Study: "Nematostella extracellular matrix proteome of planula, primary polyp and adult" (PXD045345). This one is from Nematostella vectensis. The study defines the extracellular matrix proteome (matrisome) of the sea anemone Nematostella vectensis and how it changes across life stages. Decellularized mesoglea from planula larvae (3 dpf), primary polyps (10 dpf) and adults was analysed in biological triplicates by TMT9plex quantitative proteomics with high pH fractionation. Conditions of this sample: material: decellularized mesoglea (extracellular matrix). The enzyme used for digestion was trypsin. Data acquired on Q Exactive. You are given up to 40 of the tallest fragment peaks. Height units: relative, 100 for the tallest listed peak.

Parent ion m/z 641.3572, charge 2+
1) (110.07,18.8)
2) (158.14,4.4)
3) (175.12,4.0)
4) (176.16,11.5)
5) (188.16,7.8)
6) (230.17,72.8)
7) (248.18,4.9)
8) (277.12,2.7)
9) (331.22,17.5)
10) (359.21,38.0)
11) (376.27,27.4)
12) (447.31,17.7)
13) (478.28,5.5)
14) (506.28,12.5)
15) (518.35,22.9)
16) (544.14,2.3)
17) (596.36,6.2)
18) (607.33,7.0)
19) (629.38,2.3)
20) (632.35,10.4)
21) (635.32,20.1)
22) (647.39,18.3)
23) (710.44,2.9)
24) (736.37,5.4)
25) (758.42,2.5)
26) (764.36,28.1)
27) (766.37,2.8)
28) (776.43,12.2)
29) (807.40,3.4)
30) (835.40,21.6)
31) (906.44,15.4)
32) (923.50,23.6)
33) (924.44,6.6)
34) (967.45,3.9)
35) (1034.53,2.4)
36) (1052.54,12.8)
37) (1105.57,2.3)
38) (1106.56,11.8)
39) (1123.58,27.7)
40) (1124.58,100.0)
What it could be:
1. (tmt)-EFEEAAK(tmt) (confident, 99%)
Mods: a TMT 6/10/11-plex tag on the N-terminus and a TMT 6/10/11-plex tag on K7 | Formula: C52[13C]8H94N10[15N]2O18 | Theoretical neutral mass: 1280.7018 Da | Mass error: -1.5 ppm | Share of listed intensity explained: 62% | Cleavages seen: 6 of 6 | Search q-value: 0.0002 | Protein match: Calsequestrin (NEMVEDRAFT_v1g219307, A7SY15) | Species: Nematostella vectensis | Measured neutral mass: 1280.700 Da | Order taken from the database: none
Peak annotations:
230.17,intact tag
277.12,internal-FE
331.22,a1
359.21,b1
376.27,y1
447.31,y2
478.28,a2
506.28,b2
518.35,y3
607.33,a3
629.38,y4-H2O
632.35,parent-H2O^2
635.32,b3
647.39,y4
736.37,a4
758.42,y5-H2O
764.36,b4
776.43,y5
807.40,a5
835.40,b5
906.44,b6
923.50,y6